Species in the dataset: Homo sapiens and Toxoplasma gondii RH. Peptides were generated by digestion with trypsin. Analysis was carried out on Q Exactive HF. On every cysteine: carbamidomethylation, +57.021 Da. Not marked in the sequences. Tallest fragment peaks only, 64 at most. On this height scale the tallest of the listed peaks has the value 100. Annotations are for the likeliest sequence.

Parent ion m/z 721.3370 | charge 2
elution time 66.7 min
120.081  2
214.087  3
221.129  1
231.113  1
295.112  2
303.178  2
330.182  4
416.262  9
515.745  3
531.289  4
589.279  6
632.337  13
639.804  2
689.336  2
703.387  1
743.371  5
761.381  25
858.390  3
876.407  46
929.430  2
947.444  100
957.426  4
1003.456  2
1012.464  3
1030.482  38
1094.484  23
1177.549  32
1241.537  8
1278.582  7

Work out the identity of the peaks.
303.178 (y3 +AGR), 416.262 (y4 +L), 531.289 (y5 +D), 632.337 (y6 +T), 761.381 (y7 +E), 876.407 (y8 +D), 947.444 (y9 +A), 1094.484 (y10 +M(ox)), 743.371 (y7-H2O), 858.390 (y8-H2O), 929.430 (y9-H2O), 1030.482 (y10-CH4SO), 1177.549 (y11-CH4SO), 330.182 (b3-H2O), 689.336 (p-CH4SO++), 295.112 (int FM(ox)), 120.081 (immonium F)

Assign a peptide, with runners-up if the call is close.
VTFM(ox)ADETDLAGR
ID confidence: 99%

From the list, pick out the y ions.
y3, y4, y5, y6, y7, y8, y9 and y10.